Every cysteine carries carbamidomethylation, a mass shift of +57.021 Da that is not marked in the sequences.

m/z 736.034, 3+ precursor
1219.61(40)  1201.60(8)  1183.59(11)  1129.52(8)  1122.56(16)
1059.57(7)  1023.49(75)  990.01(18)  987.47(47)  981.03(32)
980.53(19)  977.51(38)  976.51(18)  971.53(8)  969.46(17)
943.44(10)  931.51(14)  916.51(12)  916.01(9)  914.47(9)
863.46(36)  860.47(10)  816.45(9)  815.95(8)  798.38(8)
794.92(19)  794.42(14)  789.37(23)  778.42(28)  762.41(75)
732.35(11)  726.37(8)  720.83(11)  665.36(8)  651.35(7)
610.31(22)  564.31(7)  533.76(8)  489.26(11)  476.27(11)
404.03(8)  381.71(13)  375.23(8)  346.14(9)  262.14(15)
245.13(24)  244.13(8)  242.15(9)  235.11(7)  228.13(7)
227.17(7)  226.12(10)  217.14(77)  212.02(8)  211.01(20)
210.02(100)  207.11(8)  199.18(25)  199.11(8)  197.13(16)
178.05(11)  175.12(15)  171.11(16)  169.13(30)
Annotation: y1 175.12 | b2-NH3 199.11 | y6++ 381.71 | b11-H2O++ 533.76 | y4 564.31 | y10++ 610.31 | y5 665.36 | b7 732.35 | y6 762.41 | b8 789.37 | y7 863.46 | b18-NH3++ 943.44 | b10-H2O 969.46 | b10 987.47 | y8 1023.49 | y9 1122.56 | b12 1183.59 | y10-H2O 1201.60 | y10 1219.61
Proposed peptide: KSSVDSQGPTPVCTPTFLER (confidence 99%)
Formula: C94H152N26O33S; Monoisotopic mass: 2205.0736 Da; Matched intensity: 37%; Bond coverage: 10 of 19; Taxon: Mus musculus; Precursor neutral mass: 2205.080 Da; Order not fixed by the main ion series: K1-Q7, P9-T10, F17-E19

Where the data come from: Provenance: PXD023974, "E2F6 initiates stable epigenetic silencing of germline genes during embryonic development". Derived from Mus musculus. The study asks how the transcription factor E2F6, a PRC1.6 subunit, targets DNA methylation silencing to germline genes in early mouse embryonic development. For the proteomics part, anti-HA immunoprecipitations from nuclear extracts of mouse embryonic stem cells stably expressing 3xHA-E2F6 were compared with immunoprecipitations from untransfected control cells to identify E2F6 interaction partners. The sample: strain: E14TG2a embryonic stem cells; material: nuclear extract; genotype: 3xHA-E2F6 expressing; treatment: anti-HA immunoprecipitation. MS instrument: Q Exactive Plus.